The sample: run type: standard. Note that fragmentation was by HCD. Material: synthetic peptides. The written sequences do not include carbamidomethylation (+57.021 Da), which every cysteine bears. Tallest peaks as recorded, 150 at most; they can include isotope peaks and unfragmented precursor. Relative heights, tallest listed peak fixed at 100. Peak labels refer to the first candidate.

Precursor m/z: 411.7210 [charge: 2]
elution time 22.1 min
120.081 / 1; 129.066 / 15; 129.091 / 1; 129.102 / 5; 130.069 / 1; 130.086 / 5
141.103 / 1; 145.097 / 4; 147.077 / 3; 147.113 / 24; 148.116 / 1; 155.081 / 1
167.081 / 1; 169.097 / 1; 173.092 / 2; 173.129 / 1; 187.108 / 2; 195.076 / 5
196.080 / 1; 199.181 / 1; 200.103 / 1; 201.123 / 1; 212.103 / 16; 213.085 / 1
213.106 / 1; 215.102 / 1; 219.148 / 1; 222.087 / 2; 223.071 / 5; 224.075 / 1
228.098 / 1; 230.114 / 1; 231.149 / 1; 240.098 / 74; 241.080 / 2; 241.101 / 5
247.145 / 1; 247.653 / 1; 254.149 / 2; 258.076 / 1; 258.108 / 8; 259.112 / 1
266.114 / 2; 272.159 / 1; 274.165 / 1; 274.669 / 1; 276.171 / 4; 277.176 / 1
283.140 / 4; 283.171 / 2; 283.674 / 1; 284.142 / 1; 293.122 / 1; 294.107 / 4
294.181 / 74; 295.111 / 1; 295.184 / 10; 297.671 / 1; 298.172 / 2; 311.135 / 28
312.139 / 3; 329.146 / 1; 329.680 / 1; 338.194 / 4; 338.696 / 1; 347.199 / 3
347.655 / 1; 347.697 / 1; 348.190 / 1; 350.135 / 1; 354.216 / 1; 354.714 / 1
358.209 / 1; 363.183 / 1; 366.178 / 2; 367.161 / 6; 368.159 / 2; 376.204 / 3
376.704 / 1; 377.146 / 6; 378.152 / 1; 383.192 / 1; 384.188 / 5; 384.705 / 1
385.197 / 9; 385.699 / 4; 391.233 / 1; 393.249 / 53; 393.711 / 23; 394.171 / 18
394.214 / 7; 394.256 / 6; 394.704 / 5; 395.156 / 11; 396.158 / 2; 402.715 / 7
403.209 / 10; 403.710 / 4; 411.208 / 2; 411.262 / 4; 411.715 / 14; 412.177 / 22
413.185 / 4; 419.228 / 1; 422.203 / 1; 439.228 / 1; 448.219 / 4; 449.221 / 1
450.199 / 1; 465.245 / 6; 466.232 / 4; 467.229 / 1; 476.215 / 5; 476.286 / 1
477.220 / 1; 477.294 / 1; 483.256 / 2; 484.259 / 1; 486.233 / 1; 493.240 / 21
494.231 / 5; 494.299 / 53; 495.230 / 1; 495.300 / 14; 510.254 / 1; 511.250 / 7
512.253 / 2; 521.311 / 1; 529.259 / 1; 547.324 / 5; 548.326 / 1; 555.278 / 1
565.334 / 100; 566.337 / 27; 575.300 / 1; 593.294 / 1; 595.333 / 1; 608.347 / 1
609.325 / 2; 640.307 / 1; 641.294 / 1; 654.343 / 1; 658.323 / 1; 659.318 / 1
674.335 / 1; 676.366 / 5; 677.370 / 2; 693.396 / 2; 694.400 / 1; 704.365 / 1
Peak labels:
147.113: y1+
294.181: y2+
393.249: y3+
494.299: y4+
247.653: y4++
565.334: y5+
283.171: y5++
693.396: y6+
347.199: y6++
258.108: b2+
329.146: b3+
529.259: b5+
129.102: y1-H2O+
130.086: y1-NH3+
276.171: y2-H2O+
476.286: y4-H2O+
547.324: y5-H2O+
274.165: y5-H2O++
676.366: y6-NH3+
338.194: y6-H2O++
240.098: b2-H2O+
241.080: b2-NH3+
311.135: b3-H2O+
511.250: b5-H2O+
658.323: b6-H2O+
230.114: a2+
402.715: p-H2O++
403.209: p-NH3++
145.097: int(AT-CO)
155.081: int(AT-H2O)
173.092: int(AT)
173.129: int(TV-CO)
200.103: int(QA)
201.123: int(TV)
219.148: int(VF-CO)
247.145: int(VF)
254.149: int(ATV-H2O)
272.159: int(ATV)
348.190: int(TVF)
419.228: int(ATVF)
120.081: Imm-F
148.116: y1+ isotope
241.101: b2-H2O+ isotope
259.112: b2+ isotope
274.669: y5-H2O++ isotope
277.176: y2-H2O+ isotope
283.674: y5++ isotope
295.184: y2+ isotope
312.139: b3-H2O+ isotope
338.696: y6-H2O++ isotope
403.710: p-NH3++ isotope
477.294: y4-H2O+ isotope
495.300: y4+ isotope
512.253: b5-H2O+ isotope
548.326: y5-H2O+ isotope
566.337: y5+ isotope
677.370: y6-NH3+ isotope
694.400: y6+ isotope
Likeliest peptide: EQATVFK
P(correct): 99%
Chemical formula: C37H59N9O12
Theoretical neutral mass: 821.4283 Da
Error: -1.1 ppm
Matched intensity: 66%
Backbone bonds with an ion: 6 of 6
Observed mass: 821.427 Da